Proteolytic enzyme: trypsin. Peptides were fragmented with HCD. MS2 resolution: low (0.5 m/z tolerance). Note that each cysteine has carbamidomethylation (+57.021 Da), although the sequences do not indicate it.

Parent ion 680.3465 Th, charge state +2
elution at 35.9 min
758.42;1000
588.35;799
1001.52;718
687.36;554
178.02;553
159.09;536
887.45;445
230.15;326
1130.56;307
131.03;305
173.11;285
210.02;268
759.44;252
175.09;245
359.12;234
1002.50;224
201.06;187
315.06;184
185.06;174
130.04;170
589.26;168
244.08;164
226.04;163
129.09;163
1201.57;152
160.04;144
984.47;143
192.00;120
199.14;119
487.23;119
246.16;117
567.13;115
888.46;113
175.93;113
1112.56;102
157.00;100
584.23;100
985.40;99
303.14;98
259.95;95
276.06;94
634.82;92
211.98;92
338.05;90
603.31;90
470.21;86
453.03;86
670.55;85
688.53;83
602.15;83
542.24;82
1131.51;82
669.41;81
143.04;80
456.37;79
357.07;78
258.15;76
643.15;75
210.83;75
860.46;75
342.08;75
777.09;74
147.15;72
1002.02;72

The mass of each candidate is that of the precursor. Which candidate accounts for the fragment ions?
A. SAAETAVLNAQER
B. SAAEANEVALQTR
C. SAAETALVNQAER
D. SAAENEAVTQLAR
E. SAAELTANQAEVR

Choice D (SAAENEAVTQLAR).

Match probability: 99%
Labelled peaks: [(175.09, "y1"), (246.16, "y2"), (487.23, "y4"), (588.35, "y5"), (687.36, "y6"), (758.42, "y7"), (887.45, "y8"), (1001.52, "y9"), (1130.56, "y10"), (1201.57, "y11"), (159.09, "b2"), (230.15, "b3"), (602.15, "b6"), (157.00, "y1-H2O"), (470.21, "y4-NH3"), (669.41, "y6-H2O"), (1112.56, "y10-H2O"), (211.98, "b3-H2O"), (584.23, "b6-H2O"), (131.03, "a2"), (359.12, "b4 or y3"), (984.47, "y9-NH3 or b10-NH3"), (589.26, "y5 iso1"), (688.53, "y6 iso1"), (759.44, "y7 iso1"), (888.46, "y8 iso1"), (1131.51, "y10 iso1")]